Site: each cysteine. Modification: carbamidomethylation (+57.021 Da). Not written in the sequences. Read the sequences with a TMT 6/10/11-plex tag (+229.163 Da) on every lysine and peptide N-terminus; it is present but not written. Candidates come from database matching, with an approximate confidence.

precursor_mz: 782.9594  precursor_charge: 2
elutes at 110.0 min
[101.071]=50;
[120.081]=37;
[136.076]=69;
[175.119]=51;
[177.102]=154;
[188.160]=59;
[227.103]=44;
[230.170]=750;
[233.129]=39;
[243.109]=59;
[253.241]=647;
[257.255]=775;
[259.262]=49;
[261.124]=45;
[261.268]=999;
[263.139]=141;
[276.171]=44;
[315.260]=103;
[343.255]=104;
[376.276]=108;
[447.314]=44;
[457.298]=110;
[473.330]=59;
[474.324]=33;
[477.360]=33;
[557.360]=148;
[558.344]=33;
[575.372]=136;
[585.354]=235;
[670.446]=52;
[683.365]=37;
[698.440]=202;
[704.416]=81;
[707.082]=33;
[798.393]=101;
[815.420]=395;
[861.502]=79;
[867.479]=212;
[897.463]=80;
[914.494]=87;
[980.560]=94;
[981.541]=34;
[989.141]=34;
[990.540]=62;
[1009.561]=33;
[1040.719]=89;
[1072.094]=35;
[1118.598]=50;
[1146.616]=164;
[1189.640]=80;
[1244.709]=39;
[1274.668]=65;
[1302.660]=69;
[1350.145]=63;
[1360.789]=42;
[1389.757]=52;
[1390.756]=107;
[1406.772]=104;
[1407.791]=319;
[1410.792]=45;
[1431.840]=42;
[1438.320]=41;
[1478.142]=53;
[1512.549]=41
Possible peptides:
  INQIYEQAK - firm
Mods: only the fixed ones; Formula: C65[13C]8H119N15[15N]2O20; Calculated mass: 1563.9026 Da; Mass error: +1.0 ppm; Intensity explained: 34%; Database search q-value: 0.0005; Source protein: Kindlin 2 (MGAL_10B024058, A0A8B6HSW4); Species: Mytilus galloprovincialis; Measured neutral mass: 1563.904 Da; Order not fixed by the main ion series: none
Explained peaks: {"imm(Q)": 101.071, "imm(Y)": 136.076, "whole tag": 230.170, "a1": 315.260, "b1": 343.255, "y1": 376.276, "y2": 447.314, "b2": 457.298, "a3": 557.360, "y3-NH3": 558.344, "y3": 575.372, "b3": 585.354, "a4": 670.446, "b4": 698.440, "y4": 704.416, "b5": 861.502, "y5": 867.479, "y6": 980.560, "b6": 990.540, "b7": 1118.598, "b8": 1189.640}

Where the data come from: The sample was sourced from Mytilus galloprovincialis. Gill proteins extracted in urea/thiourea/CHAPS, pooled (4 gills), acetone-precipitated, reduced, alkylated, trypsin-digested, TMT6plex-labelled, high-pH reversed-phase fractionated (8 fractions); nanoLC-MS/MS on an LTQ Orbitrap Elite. Sample conditions: run type: fraction series; material: gills; mixed conditions: control, solvent control (acetone) and TDCPP 10 µg/L at 7 and 28 days; extract: high pH reversed-phase peptide fraction; fraction: fraction 5. Peptides were generated by digestion with trypsin. Measurements were performed with LTQ Orbitrap Elite as the instrument.